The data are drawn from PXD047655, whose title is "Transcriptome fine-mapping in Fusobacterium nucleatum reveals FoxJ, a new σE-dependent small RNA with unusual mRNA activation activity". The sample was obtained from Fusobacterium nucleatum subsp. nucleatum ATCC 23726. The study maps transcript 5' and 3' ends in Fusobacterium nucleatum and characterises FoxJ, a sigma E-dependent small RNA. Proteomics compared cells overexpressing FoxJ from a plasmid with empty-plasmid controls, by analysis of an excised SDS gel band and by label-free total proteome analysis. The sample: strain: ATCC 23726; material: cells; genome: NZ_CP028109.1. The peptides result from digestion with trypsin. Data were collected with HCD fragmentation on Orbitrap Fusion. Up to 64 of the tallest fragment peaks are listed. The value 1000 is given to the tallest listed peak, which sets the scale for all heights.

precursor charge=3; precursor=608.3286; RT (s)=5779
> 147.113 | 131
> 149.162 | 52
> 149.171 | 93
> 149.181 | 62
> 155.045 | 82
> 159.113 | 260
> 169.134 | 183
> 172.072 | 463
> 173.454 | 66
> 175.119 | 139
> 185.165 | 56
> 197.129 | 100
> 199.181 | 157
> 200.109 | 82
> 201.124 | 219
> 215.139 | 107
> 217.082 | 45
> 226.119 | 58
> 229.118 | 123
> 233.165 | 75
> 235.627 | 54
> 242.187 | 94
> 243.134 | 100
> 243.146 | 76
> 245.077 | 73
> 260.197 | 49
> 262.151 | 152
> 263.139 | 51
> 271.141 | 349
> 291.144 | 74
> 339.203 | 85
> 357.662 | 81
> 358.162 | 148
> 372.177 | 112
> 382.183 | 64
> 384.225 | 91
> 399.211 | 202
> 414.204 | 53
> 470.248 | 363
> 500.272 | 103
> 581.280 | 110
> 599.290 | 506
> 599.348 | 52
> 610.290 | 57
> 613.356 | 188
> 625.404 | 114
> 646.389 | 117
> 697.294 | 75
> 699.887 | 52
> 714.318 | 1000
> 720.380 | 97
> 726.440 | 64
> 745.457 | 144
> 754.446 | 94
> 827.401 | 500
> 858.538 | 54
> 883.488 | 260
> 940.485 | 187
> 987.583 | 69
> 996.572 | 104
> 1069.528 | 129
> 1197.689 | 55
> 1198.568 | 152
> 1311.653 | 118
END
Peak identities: 175.12: y(1); 262.15: y(2); 399.21: y(3); 200.11: y(3)++; 470.25: y(4); 235.63: y(4)++; 599.29: y(5); 714.32: y(6); 357.66: y(6)++; 827.40: y(7); 414.20: y(7)++; 940.49: y(8); 1069.53: y(9); 1198.57: y(10); 1311.65: y(11); 720.38: y(12)++; 172.07: b(2); 271.14: b(3); 384.23: b(4); 625.40: b(6); 754.45: b(7); 883.49: b(8); 996.57: b(9); 382.18: y(3)-NH3; 581.28: y(5)-H2O; 291.14: y(5)-H2O++; 697.29: y(6)-NH3; 155.05: b(2)-NH3; 243.15: a(3); 201.12: internal LD-CO; 215.14: internal LE-CO; 217.08: internal DE-CO; 229.12: internal LD; 242.19: internal IK; 243.13: internal LE; 245.08: internal DE; 358.16: internal LDE; 372.18: internal LEE; 500.27: internal KLEE
Call: GNVIKLEELLDEAHSR - 0.99
Modifications: none | Precursor mass error: +3.0 ppm | Backbone bonds with an ion: 14 of 15 | Source protein: Arginine--tRNA ligase (argS, Q8RG14) | Protein positions: 377-392 | Residues whose order the peaks leave open: G1-N2